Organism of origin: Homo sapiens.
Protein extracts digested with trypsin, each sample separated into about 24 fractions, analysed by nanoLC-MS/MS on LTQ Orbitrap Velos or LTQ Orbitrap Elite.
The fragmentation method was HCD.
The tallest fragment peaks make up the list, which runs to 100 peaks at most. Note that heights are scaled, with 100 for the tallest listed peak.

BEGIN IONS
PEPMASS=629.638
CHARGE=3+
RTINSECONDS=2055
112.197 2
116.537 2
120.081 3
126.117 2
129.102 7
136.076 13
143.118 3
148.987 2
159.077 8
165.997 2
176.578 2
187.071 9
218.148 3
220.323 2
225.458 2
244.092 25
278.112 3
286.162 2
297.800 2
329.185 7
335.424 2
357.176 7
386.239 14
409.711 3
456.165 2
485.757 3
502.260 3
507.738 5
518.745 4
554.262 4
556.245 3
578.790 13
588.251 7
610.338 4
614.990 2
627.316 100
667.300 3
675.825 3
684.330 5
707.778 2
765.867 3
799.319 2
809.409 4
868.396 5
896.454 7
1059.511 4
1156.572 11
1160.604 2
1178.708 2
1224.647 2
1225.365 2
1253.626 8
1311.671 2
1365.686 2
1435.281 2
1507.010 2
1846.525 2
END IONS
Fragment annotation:
218.148 → y2 +AK
386.239 → y4 +PA
896.454 → y9
1059.511 → y10 +Y
1156.572 → y11 +P
578.790 → y11^2
1253.626 → y12 +P
627.316 → y12^2
765.867 → y14^2 +YN
187.071 → b2 +N[Deamidated]A
244.092 → b3 +G
357.176 → b4 +L
129.102 → y1-H2O
675.825 → y13-NH3^2
159.077 → a2
278.112 → internal YN
136.076 → imm Y
Best match: N[Deamidated]AGLYNPPYSAQSHPAAK (0.99)
Mods: deamidation on N1
Calculated monoisotopic mass: 1885.8959 Da
Intensity explained: 68%
Observed mass: 1885.892 Da